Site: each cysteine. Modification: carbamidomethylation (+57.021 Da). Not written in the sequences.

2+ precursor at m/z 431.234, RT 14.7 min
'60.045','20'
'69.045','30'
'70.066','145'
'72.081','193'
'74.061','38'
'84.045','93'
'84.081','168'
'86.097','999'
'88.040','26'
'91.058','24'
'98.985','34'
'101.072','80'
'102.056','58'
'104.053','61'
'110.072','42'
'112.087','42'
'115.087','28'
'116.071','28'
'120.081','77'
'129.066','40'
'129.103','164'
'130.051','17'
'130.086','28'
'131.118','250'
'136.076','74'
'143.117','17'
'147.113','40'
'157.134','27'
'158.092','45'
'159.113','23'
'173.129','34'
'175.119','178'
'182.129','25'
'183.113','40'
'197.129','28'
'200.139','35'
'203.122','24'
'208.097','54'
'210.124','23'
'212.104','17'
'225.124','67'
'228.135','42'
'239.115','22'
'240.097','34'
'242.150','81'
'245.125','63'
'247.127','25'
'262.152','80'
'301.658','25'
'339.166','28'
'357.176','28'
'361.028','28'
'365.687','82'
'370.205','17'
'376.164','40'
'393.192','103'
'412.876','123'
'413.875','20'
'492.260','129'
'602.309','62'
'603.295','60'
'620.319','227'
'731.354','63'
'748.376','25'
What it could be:
- LQQVMSR (prob. 99%)
Formula: C35H64N12O11S
Bonds covered: 6 of 6
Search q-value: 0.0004
Measured neutral mass: 860.453 Da
Fragment ions:
'60.045','20' [imm S]
'69.045','30' [?]
'70.066','145' [?]
'72.081','193' [imm V]
'74.061','38' [?]
'84.045','93' [imm Q-NH3]
'84.081','168' [?]
'86.097','999' [imm L/I]
'88.040','26' [?]
'91.058','24' [?]
'98.985','34' [?]
'101.072','80' [imm Q]
'102.056','58' [?]
'104.053','61' [imm M]
'110.072','42' [?]
'112.087','42' [imm R-NH3]
'115.087','28' [?]
'116.071','28' [?]
'120.081','77' [?]
'129.066','40' [?]
'129.103','164' [?]
'130.051','17' [?]
'130.086','28' [?]
'131.118','250' [?]
'136.076','74' [?]
'143.117','17' [?]
'147.113','40' [?]
'157.134','27' [?]
'158.092','45' [y1-NH3]
'159.113','23' [?]
'173.129','34' [?]
'175.119','178' [y1]
'182.129','25' [?]
'183.113','40' [?]
'197.129','28' [?]
'200.139','35' [QV-CO internal]
'203.122','24' [?]
'208.097','54' [?]
'210.124','23' [?]
'212.104','17' [?]
'225.124','67' [b2-NH3]
'228.135','42' [QV internal]
'239.115','22' [?]
'240.097','34' [?]
'242.150','81' [b2]
'245.125','63' [y2-NH3]
'247.127','25' [?]
'262.152','80' [y2]
'301.658','25' [y5-H2O(2+)]
'339.166','28' [?]
'357.176','28' [?]
'361.028','28' [?]
'365.687','82' [y6-H2O(2+)]
'370.205','17' [b3]
'376.164','40' [y3-NH3]
'393.192','103' [y3]
'412.876','123' [?]
'413.875','20' [?]
'492.260','129' [y4]
'602.309','62' [y5-H2O]
'603.295','60' [y5-NH3]
'620.319','227' [y5]
'731.354','63' [y6-NH3]
'748.376','25' [y6]

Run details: The protease here was trypsin. Fragment spectra were generated by HCD and measured on Q Exactive HF.